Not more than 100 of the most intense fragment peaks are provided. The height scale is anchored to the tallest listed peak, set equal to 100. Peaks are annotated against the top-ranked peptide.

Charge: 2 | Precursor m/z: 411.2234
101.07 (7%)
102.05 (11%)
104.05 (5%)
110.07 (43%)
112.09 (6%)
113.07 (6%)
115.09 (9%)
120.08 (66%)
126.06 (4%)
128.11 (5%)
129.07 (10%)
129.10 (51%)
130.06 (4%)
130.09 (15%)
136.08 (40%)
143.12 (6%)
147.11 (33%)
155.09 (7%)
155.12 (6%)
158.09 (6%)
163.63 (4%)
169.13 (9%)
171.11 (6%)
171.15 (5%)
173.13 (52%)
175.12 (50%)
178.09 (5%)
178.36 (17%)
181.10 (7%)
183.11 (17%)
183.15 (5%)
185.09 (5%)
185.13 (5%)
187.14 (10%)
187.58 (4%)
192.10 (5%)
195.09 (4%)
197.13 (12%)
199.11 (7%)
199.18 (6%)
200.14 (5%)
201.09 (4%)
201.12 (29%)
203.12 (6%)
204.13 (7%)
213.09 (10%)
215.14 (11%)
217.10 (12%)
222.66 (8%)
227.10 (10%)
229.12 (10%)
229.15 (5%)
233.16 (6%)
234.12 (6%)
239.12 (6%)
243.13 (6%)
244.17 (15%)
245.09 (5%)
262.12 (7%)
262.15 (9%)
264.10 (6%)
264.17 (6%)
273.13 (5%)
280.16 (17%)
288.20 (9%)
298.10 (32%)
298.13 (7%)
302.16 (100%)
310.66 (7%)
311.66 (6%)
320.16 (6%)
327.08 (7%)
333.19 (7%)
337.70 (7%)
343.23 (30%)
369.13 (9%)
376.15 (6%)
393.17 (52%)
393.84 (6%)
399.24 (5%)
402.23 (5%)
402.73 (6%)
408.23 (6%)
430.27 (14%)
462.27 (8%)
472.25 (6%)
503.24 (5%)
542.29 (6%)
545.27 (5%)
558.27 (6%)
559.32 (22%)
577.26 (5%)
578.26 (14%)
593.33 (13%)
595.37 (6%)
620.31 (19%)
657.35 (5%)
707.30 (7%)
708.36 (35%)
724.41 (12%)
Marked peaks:
y1: 147.11
y3: 343.23
y4: 430.27
y5: 593.33
y6: 708.36
b2: 229.12
y1-18: 129.10
y1-17: 130.09
y2-17: 229.15
a2: 201.12
precursor-18^2+: 402.23
Imm-Y: 136.08
Ranking: {"IDYSPVK": "98%"}
Molecular formula: C38H60N8O12 | Calculated monoisotopic mass: 820.4331 Da | Share of listed intensity explained: 22% | Backbone bonds with an ion: 5 of 6 | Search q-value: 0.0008 | Protein match: Fumarate reductase flavoprotein subunit (VC_2656, Q9KNS5) | Position in protein: 564-570 | Order taken from the database: P5-V6

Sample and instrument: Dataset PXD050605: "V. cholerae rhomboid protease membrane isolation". Material from Vibrio cholerae O1 biovar El Tor str. N16961 was analysed. Recorded for this sample: strain: N16961; material: membrane fraction; fraction: gel band 10. Digestion of the proteins employed trypsin. Acquisition instrument: Orbitrap Fusion Lumos.